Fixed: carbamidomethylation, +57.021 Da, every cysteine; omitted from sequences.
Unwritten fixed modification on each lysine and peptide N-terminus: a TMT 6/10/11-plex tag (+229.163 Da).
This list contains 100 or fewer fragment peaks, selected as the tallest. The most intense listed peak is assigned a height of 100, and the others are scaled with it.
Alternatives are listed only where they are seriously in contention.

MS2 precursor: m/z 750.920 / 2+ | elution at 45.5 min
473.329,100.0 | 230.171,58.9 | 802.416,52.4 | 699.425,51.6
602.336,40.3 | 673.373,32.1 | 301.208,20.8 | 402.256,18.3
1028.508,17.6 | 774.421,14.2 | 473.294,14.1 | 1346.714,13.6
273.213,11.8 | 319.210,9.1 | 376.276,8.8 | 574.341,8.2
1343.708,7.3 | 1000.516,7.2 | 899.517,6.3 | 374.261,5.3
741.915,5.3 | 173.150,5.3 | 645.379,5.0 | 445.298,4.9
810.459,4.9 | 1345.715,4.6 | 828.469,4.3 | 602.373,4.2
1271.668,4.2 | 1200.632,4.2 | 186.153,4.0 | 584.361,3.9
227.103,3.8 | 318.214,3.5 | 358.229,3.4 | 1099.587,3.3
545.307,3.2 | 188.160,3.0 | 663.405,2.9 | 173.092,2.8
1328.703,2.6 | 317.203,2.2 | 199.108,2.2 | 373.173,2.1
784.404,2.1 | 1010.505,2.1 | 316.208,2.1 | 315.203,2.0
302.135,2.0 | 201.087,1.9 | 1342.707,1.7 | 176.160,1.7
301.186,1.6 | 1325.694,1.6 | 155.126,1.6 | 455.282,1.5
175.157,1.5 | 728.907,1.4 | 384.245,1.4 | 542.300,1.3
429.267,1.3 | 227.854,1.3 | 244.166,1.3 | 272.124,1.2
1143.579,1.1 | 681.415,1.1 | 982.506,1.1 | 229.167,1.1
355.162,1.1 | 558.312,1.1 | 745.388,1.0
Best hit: ATAEAEPEPK (very high, 99%)
Modifications: only the fixed ones | Elemental formula: C60[13C]8H111N13[15N]2O22 | Theoretical neutral mass: 1499.8237 Da | Cleavages seen: 9 of 9 | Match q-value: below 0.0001 | Species: Drosophila melanogaster | Neutral mass: 1499.825 Da
Ions assigned:
* 173.092 = internal-TA
* 199.108 = internal-EP-CO
* 201.087 = internal-AE
* 227.103 = internal-EP
* 230.171 = cleaved tag
* 272.124 = internal-AEA
* 273.213 = a1
* 301.208 = b1
* 302.135 = internal-TAE
* 373.173 = internal-TAEA
* 374.261 = a2
* 376.276 = y1
* 384.245 = b2-H2O
* 402.256 = b2
* 445.298 = a3
* 455.282 = b3-H2O
* 473.294 = b3
* 473.329 = y2
* 574.341 = a4
* 584.361 = y3-H2O
* 602.336 = b4
* 602.373 = y3
* 645.379 = a5
* 673.373 = b5
* 681.415 = y4-H2O
* 699.425 = y4
* 741.915 = precursor-H2O 2+
* 774.421 = a6
* 784.404 = b6-H2O
* 802.416 = b6
* 810.459 = y5-H2O
* 828.469 = y5
* 1000.516 = a8
* 1010.505 = b8-H2O
* 1028.508 = b8
* 1099.587 = y8
* 1200.632 = y9

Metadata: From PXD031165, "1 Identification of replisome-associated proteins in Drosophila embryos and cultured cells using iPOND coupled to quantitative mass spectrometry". Source organism: Drosophila melanogaster. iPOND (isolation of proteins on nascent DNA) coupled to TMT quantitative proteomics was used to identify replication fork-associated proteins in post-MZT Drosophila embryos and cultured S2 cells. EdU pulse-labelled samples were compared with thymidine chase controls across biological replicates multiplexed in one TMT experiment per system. EdU pulse (about 10 min) or thymidine chase (30 min), formaldehyde fixation, click biotinylation, streptavidin capture; trypsin digestion, TMT10plex labelling, MudPIT LC-MS/MS on Exploris 480 (embryos) or Q Exactive HF (S2 cells), Proteome Discoverer search results. Proteolytic enzyme: trypsin. Ions fragmented via HCD.